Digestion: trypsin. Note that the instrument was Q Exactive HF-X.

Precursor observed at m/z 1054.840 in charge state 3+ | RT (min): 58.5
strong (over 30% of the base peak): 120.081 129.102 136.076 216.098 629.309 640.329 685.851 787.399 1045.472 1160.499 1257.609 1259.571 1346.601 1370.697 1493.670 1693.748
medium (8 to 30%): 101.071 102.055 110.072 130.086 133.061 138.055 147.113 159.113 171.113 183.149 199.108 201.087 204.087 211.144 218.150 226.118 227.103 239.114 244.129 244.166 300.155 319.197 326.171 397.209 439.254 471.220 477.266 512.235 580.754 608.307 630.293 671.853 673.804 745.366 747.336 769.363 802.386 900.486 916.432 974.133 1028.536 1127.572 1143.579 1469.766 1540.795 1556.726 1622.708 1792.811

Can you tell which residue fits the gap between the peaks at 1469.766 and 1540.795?
The step is 71.029; alanine (A) has residue mass 71.037 and matches it.

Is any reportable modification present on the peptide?
Negative.

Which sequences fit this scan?
1. KDPEGLFLQDNIVAEFSVDENGHMSATAK (99%)

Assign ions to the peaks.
{"101.071": "imm Q", "102.055": "imm E", "110.072": "imm H", "120.081": "imm F", "129.102": "y1-H2O", "130.086": "y1-NH3", "147.113": "y1", "171.113": "internal GL", "201.087": "internal AE", "218.150": "y2", "226.118": "b2-H2O", "227.103": "b2-NH3", "244.129": "b2", "300.155": "internal EGL", "319.197": "y3", "397.209": "internal PEGL", "471.220": "internal LQDN", "477.266": "y5", "580.754": "y11++", "608.307": "y6", "629.309": "b11++", "630.293": "y12++", "640.329": "b6", "673.804": "y13++", "685.851": "b12++", "745.366": "y7", "747.336": "y14++", "787.399": "b7", "802.386": "y8", "900.486": "b8", "916.432": "y9", "1028.536": "b9", "1045.472": "y10", "1143.579": "b10", "1160.499": "y11", "1257.609": "b11", "1259.571": "y12", "1346.601": "y13", "1370.697": "b12", "1469.766": "b13", "1493.670": "y14", "1540.795": "b14", "1622.708": "y15", "1693.748": "y16", "1792.811": "y17"}

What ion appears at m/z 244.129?
mz=244.129; ion=b2; description=the first 2 residues (KD), charge 1+

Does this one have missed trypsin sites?
1, on the C-terminal side of K1.

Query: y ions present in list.
y1, y2, y3, y5, y6, y7, y8, y9, y10, y11, y12, y13, y14, y15, y16 and y17.

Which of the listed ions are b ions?
b2, b6, b7, b8, b9, b10, b11, b12, b13 and b14.